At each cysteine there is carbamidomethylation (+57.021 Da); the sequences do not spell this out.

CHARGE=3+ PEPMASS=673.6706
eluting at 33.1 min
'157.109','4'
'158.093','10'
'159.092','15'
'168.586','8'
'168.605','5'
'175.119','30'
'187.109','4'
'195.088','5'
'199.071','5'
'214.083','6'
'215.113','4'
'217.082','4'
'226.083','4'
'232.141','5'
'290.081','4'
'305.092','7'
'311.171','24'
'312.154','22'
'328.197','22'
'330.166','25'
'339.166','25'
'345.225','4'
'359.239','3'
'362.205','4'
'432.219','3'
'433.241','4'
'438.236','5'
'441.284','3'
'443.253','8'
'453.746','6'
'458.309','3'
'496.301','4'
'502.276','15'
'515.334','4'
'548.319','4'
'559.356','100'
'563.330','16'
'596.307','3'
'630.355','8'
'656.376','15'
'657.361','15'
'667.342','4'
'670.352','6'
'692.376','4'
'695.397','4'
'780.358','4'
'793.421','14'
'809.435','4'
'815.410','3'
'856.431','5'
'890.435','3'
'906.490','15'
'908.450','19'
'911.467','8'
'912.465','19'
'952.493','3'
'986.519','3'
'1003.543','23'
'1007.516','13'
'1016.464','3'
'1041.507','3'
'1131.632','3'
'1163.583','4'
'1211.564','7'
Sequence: KAGVENAWCPPNAQHALR (high)
Precursor mass error: -0.2 ppm
Bonds covered: 9 of 17
Taxon: Streptomyces peucetius
Measured neutral mass: 2017.990 Da
Explained peaks:
y1-18: 157.11
y1-17: 158.09
Imm-W: 159.09
y1: 175.12
y3: 359.24
y8(2+): 453.75
y4: 496.30
y9(2+): 502.28
b7: 670.35
y6: 695.40
y7: 809.44
b8: 856.43
y8: 906.49
y9-17: 986.52
y9: 1003.54
b9: 1016.46
y10: 1163.58

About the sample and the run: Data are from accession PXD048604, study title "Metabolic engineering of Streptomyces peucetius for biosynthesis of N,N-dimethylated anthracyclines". This one is from Streptomyces peucetius subsp. caesius. Proteolysis was carried out with trypsin. Spectra were recorded on Q Exactive HF using HCD fragmentation.